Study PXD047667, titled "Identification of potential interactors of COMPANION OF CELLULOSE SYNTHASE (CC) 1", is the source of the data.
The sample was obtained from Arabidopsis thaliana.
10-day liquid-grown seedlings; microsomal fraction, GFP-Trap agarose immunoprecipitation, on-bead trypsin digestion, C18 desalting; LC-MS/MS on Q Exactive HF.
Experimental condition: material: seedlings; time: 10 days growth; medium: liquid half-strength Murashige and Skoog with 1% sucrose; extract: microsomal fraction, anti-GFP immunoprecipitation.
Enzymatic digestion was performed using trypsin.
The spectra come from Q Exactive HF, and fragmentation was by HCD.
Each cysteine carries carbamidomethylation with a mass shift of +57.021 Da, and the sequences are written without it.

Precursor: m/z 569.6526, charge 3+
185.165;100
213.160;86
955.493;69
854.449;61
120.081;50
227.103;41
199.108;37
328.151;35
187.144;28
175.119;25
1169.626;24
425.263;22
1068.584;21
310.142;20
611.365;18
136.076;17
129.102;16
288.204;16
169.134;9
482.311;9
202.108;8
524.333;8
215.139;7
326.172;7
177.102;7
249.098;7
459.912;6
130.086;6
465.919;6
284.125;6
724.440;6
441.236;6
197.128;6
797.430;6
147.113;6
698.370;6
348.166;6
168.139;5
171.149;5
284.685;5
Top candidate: LVVPETLTGGESVHLR
Match confidence: high, 99%
Alternatives: none
Monoisotopic mass: 1705.9363 Da | Precursor mass error: -0.2 ppm | Intensity explained: 79% | Cleavages seen: 12 of 15 | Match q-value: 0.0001 | Neutral mass: 1705.936 Da | Order taken from the database: L1-V2, P4-E5, G10-E11
Annotation: VP-CO internal = 169.13, y1+ = 175.12, a2+ = 185.17, TL-CO internal = 187.14, VP internal = 197.13, PE-CO internal = 199.11, b2+ = 213.16, TL internal = 215.14, PE internal = 227.10, y2+ = 288.20, PET-H2O internal = 310.14, VPE internal = 326.17, PET internal = 328.15, y3+ = 425.26, PETL internal = 441.24, y4+ = 524.33, y5+ = 611.37, y13++ = 698.37, y7+ = 797.43, y8+ = 854.45, y9+ = 955.49, y10+ = 1068.58, y11+ = 1169.63